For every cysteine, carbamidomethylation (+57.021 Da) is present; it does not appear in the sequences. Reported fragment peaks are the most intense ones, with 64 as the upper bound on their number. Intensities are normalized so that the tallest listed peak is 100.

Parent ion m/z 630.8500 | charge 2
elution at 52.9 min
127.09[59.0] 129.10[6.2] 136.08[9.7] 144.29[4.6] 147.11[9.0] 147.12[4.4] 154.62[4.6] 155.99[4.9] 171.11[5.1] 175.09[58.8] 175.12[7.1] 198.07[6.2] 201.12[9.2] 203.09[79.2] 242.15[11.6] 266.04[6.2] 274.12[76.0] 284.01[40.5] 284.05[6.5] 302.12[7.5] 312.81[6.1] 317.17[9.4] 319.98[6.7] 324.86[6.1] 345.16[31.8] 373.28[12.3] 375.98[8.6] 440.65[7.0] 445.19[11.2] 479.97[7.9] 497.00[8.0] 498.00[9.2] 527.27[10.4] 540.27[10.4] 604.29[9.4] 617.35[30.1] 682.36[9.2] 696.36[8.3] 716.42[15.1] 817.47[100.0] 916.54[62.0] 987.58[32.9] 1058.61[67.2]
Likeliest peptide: AMAAVTVEDLIK
How sure: confident, 99%
Close rivals: none in contention
Molecular formula: C55H97N13O18S
From protein: Sodium/iodide cotransporter (SLC5A5, Q92911)
Residues: 361-372
Organism: Homo sapiens
Annotation:
| m/z | ion |
|---|---|
| 817.47 | y7 |
| 203.09 | b2 |
| 274.12 | b3 |
| 1058.61 | y10 |
| 916.54 | y8 |
| 175.09 | a2 |
| 987.58 | y9 |
| 345.16 | b4 |
| 617.35 | y5 |
| 716.42 | y6 |
| 373.28 | y3 |
| 242.15 | internal-AAV |
| 445.19 | internal-TVED |
| 527.27 | b6-H2O |
| 317.17 | a4 |
| 201.12 | internal-VT |
| 147.11 | y1 |
| 129.10 | y1-H2O |
| 171.11 | internal-AV |

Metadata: The sample analysed here came from Homo sapiens. Fragmentation mode: HCD.